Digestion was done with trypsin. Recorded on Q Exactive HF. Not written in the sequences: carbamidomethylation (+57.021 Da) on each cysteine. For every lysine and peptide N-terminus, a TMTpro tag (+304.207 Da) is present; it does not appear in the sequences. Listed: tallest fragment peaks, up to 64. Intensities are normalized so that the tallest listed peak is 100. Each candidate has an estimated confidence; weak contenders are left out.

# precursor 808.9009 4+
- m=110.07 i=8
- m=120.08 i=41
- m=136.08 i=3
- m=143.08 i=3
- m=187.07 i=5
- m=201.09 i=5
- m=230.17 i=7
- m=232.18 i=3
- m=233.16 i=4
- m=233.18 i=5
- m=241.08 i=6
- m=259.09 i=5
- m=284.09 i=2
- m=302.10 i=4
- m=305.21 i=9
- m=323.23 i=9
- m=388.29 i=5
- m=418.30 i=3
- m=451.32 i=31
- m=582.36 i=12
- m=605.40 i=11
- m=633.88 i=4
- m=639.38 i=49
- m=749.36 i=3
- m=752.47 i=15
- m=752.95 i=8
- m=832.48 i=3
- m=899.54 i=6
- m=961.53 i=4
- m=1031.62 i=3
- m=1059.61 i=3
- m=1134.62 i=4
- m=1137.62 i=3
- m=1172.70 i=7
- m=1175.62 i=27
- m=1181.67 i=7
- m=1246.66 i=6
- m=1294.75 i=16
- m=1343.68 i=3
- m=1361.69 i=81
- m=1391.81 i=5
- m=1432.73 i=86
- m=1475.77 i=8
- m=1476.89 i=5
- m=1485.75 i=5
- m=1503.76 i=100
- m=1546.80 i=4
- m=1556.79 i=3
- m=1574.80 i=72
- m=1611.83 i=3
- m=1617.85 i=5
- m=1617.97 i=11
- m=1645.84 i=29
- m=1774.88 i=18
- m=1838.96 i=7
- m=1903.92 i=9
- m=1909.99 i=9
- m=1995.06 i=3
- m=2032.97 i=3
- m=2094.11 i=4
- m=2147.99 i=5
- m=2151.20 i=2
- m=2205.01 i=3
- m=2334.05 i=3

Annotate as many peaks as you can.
[(451.32, "y1 +K"), (582.36, "y2 +M"), (639.38, "y3 +G"), (752.47, "y4 +L"), (899.54, "y5 +F"), (418.30, "b1 +L"), (832.48, "b4 +REE"), (961.53, "b5 +E"), (1175.62, "b7 +VD"), (1246.66, "b8 +A"), (1361.69, "b9 +D"), (1432.73, "b10 +A"), (1503.76, "b11 +A"), (1574.80, "b12 +A"), (1645.84, "b13 +A"), (1774.88, "b14 +E"), (1903.92, "b15 +E"), (2032.97, "b16 +E"), (2147.99, "b17 +D"), (2205.01, "b18 +G"), (2334.05, "b19 +E"), (1343.68, "b9-H2O"), (1485.75, "b11-H2O"), (1556.79, "b12-H2O"), (1475.77, "a11"), (1546.80, "a12"), (143.08, "internal AA"), (187.07, "internal DA"), (201.09, "internal AE"), (241.08, "internal EE-H2O"), (259.09, "internal EE"), (302.10, "internal DAD"), (120.08, "Imm-F"), (305.21, "intact tag")]

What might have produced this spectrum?
1. LREEEVDADAAAAEEEDGEFLGMK (confidence 99%)

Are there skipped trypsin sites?
Missed sites: 1, after R2.